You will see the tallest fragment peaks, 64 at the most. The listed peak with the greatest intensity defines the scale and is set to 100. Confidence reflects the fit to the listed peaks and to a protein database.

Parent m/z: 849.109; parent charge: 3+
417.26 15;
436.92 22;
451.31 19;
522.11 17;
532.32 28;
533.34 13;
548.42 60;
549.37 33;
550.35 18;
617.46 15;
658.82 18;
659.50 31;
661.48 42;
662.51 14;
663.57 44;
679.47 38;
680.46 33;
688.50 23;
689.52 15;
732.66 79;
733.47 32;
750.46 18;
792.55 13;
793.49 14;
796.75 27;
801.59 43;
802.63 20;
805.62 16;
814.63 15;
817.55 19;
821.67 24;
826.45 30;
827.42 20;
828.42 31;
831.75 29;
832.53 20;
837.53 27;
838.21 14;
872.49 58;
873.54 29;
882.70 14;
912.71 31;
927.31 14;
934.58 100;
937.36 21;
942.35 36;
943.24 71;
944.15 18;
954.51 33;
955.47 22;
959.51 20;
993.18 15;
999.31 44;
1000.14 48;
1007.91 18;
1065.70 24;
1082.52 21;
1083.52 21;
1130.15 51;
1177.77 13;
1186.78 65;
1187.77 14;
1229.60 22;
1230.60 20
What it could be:
1. (+304.21)-LQAALASTQQFQQM(+15.99)FDELR (99%)
Share of listed intensity explained: 31%
From protein: Microtubule-actin cross-linking factor 1, isoforms 1/2/3/4/5 (MACF1, Q9UPN3)
Fragment matches:
| m/z | ion |
|---|---|
| 417.26 | y_3 |
| 532.32 | y_4 |
| 617.46 | b_3 |
| 679.47 | y_5 or y_10^2+ |
| 688.50 | b_4 |
| 732.66 | b_11^2+ |
| 796.75 | b_12^2+ |
| 801.59 | b_5 |
| 802.63 | b_5 13C |
| 826.45 | y_6 |
| 827.42 | y_6 13C |
| 837.53 | y_13^2+ |
| 872.49 | b_6 or y_14^2+ |
| 954.51 | y_7 |
| 955.47 | y_7 13C |
| 1007.91 | b_15^2+ |
| 1082.52 | y_8 |
| 1229.60 | y_9 |
| 1230.60 | y_9 13C |

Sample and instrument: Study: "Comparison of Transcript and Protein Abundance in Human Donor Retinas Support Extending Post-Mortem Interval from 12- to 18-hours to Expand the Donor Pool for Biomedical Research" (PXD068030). This sample is of Homo sapiens origin. Sample conditions: material: retina (macular punch inferior to fovea); mixed in multiplex: post-mortem interval 12 h and 18 h, 7 donors; fraction: high pH fraction 30% acetonitrile. Enzyme: trypsin. Mass spectrometer Orbitrap Eclipse, fragmentation CID. MS2 resolution: low (0.5 m/z tolerance).